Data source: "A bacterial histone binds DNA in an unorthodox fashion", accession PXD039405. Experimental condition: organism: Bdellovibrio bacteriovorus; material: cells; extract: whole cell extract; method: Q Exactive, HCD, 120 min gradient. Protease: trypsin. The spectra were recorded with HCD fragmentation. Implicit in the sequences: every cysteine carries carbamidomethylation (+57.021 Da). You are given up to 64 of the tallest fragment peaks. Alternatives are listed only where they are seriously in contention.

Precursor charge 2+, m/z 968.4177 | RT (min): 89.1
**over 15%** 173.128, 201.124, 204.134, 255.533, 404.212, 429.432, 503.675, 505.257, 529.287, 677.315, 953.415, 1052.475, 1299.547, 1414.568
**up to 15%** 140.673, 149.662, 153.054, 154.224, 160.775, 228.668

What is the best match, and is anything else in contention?
TVGTYDSCVFEGDTAEGK (confidence 0.99)

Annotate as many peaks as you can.
a2 173.128; b2 201.124; y2 204.134; y4 404.212; y5 505.257; y7 677.315; y9 953.415; y10 1052.475; y12 1299.547; y13 1414.568

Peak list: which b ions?
b2.